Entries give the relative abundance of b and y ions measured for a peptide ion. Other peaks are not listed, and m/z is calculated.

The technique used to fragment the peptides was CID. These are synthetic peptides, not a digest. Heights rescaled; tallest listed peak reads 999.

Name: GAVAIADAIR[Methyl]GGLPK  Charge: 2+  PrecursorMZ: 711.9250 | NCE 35
228.134 40 b_3
244.166 230 y_2
299.171 100 b_4
357.250 30 y_3
412.255 60 b_5
413.269 30 y_8²⁺
414.271 30 y_4
471.293 80 y_5
476.782 20 b_10²⁺
483.293 80 b_6
505.293 30 b_11²⁺
506.301 50 y_10²⁺
533.804 30 b_12²⁺
562.843 60 y_11²⁺
590.346 80 b_13²⁺
598.320 170 b_7
638.872 50 b_14²⁺
641.409 120 y_6
647.896 130 y_13²⁺
669.357 90 b_8
683.414 260 y_14²⁺
754.493 80 y_7
782.441 50 b_9
825.531 240 y_8
940.557 180 y_9
952.557 160 b_10
1009.579 30 b_11
1011.595 260 y_10
1066.600 100 b_12
1124.679 70 y_11
1179.684 999 b_13
1195.716 50 y_12
1276.737 30 b_14
1294.784 40 y_13

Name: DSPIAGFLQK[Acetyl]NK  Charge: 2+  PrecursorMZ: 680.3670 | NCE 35
261.156 40 y_2
300.119 20 b_3
413.203 100 b_4
431.261 130 y_3
438.751 10 y_7²⁺
484.240 230 b_5
541.262 70 b_6
559.320 190 y_4
579.338 999 y_10²⁺
622.854 40 y_11²⁺
672.404 200 y_5
688.330 50 b_7
801.414 170 b_8
819.472 110 y_6
876.494 569 y_7
929.473 120 b_9
947.531 330 y_8
1060.615 20 y_9
1099.578 90 b_10
1157.668 20 y_10
1213.621 50 b_11

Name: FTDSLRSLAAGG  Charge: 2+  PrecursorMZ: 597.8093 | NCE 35
204.098 100 y_3
249.123 60 b_2
275.135 120 y_4
364.150 40 b_3
388.219 30 y_5
451.182 40 b_4
460.745 30 b_8²⁺
473.751 60 y_10²⁺
475.251 110 y_6
496.264 210 b_9²⁺
524.275 90 y_11²⁺
531.783 999 b_10²⁺
560.293 500 b_11²⁺
564.266 60 b_5
631.352 190 y_7
720.367 160 b_6
744.436 70 y_8
807.400 40 b_7
831.468 110 y_9
920.484 509 b_8
946.495 280 y_10
991.521 629 b_9
1047.543 30 y_11
1062.558 150 b_10

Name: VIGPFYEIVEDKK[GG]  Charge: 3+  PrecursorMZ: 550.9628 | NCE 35
213.160 50 b_2
252.642 10 y_3²⁺
367.234 20 b_4
389.251 20 y_2
423.240 10 y_6²⁺
504.278 40 y_3
514.302 10 b_5
633.320 70 y_4
677.366 10 b_6
691.354 40 y_10²⁺
695.866 10 b_12²⁺
719.864 999 y_11²⁺
732.389 40 y_5
776.406 70 y_12²⁺
806.408 40 b_7
919.492 40 b_8

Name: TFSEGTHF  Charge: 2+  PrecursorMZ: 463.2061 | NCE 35
166.086 30 y_1
249.123 390 b_2
303.145 30 y_2
336.155 30 b_3
380.667 40 b_7²⁺
404.193 20 y_3
412.682 20 y_7²⁺
590.257 50 y_5
677.289 999 y_6
760.326 20 b_7

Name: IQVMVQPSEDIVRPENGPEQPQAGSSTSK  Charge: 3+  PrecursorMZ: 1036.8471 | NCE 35
341.218 30 b_3
472.259 20 b_4
571.327 50 b_5
699.386 70 b_6
807.374 60 y_16²⁺
862.427 50 y_9
885.424 100 y_17²⁺
934.958 20 y_18²⁺
990.485 10 y_10
991.500 40 y_19²⁺
1049.014 20 y_20²⁺
1124.057 40 b_20²⁺
1157.051 30 y_22²⁺
1205.578 999 y_23²⁺
1269.607 300 y_24²⁺
1272.132 20 b_23²⁺
1273.602 20 y_13
1319.141 270 y_25²⁺
1339.693 20 b_12
1384.661 290 y_26²⁺
1387.645 10 y_14
1434.196 450 y_27²⁺
1495.794 20 b_13
1613.740 10 y_16

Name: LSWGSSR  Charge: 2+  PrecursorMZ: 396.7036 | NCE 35
175.119 30 y_1
201.123 390 b_2
262.151 30 y_2
296.646 460 y_5²⁺
340.162 40 y_6²⁺
349.183 60 y_3
387.203 569 b_3
406.204 370 y_4
444.224 30 b_4
531.256 40 b_5
592.284 999 y_5
679.316 170 y_6

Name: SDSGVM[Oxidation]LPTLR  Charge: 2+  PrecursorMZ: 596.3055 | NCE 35
175.119 20 y_1
203.066 20 b_2
288.203 20 y_2
290.098 40 b_3
347.120 30 b_4
373.715 20 y_6²⁺
389.251 40 y_3
423.249 40 y_7²⁺
446.188 220 b_5
451.760 30 y_8²⁺
486.303 999 y_4
495.276 669 y_9²⁺
552.790 20 y_10²⁺
599.388 30 y_5
706.308 350 b_7
746.423 949 y_6
803.360 20 b_8
845.491 90 y_7
902.513 170 y_8
904.408 10 b_9
989.545 70 y_9
1017.492 60 b_10

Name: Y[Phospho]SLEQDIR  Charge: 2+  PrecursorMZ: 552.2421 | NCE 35
175.119 430 y_1
288.203 330 y_2
330.669 10 y_5²⁺
331.069 190 b_2
387.211 220 y_6²⁺
403.230 559 y_3
430.727 50 y_7²⁺
444.153 130 b_3
531.289 999 y_4
573.196 390 b_4
660.331 949 y_5
701.254 250 b_5
773.415 619 y_6
816.281 160 b_6
860.447 80 y_7
929.365 280 b_7

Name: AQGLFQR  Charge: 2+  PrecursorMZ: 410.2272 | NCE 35
175.119 40 y_1
200.103 330 b_2
257.124 60 b_3
303.178 50 y_2
370.208 100 b_4
374.709 70 y_6²⁺
450.246 250 y_3
517.277 30 b_5
563.330 60 y_4
620.352 999 y_5
645.336 20 b_6

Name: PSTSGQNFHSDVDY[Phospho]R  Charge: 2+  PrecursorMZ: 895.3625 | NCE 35
286.140 30 b_3
418.149 390 y_2
533.176 100 y_3
558.252 20 b_6
579.744 30 b_11²⁺
616.740 40 y_9²⁺
629.278 20 b_12²⁺
632.244 200 y_4
672.295 10 b_7
680.770 10 y_10²⁺
686.792 40 b_13²⁺
709.280 30 y_11²⁺
747.271 110 y_5
752.796 90 y_12²⁺
803.320 170 y_13²⁺
808.307 70 b_14²⁺
819.363 50 b_8
834.303 250 y_6
846.836 999 y_14²⁺
956.422 150 b_9
971.362 190 y_7
1043.454 50 b_10
1118.430 70 y_8
1158.481 100 b_11
1232.473 70 y_9
1257.549 60 b_12
1360.532 10 y_10
1372.576 370 b_13
1417.553 30 y_11
1504.585 20 y_12